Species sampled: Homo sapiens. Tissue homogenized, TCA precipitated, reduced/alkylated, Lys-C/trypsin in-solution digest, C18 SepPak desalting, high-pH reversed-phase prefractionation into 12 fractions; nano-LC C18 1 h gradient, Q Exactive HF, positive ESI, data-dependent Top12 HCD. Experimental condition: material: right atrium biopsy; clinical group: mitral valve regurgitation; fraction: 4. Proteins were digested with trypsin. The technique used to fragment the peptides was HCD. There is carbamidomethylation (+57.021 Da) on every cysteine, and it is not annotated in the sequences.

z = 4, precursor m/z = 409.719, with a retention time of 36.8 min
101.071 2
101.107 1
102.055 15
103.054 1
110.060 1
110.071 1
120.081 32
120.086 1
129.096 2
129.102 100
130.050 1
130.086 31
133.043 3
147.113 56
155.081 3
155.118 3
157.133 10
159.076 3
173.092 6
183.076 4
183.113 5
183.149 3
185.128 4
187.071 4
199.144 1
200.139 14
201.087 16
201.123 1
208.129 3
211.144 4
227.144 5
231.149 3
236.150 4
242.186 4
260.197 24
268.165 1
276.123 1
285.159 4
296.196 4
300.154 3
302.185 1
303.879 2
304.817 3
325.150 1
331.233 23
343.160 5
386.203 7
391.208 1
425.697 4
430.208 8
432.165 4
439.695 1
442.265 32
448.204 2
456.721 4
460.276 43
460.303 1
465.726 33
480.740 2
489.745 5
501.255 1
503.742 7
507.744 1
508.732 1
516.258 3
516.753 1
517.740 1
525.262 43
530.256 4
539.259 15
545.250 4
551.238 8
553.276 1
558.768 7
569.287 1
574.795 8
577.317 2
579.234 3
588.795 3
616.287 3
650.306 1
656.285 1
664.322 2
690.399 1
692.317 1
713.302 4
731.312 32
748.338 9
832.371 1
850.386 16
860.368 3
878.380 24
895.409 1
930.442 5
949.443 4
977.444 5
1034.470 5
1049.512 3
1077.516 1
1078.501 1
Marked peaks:
ion	m/z
y1	147.113
y2	260.197
y3	331.233
y4	460.276
y9++	569.287
b2	200.139
b4	386.203
b8	930.442
b8++	465.726
b9	1077.516
b9++	539.259
b10++	588.795
y1-H2O	129.102
y1-NH3	130.086
y2-H2O	242.186
y4-H2O	442.265
b2-NH3	183.113
b3-H2O++	120.081
b8-H2O++	456.721
b9-H2O++	530.256
a9	1049.512
internal-AL-CO	157.133
internal-GE-CO	159.076
internal-EA-CO	173.092
internal-EA-H2O	183.076
internal-AL	185.128
internal-GE	187.071
internal-EA	201.087
internal-GEL	300.154
internal-CRD	432.165
internal-LCRD	545.250
internal-CRDF	579.234
K immonium	101.107
E immonium	102.055
C(cam) immonium	133.043
Interpretation: AKGELCRDFVEALK - firm, 99%
Modifications: only the fixed ones
Formula: C71H118N20O22S
Monoisotopic mass: 1634.8450 Da
Matched intensity: 64%
Cleavages seen: 9 of 13
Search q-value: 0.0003
Taxon: Homo sapiens
Neutral mass: 1634.847 Da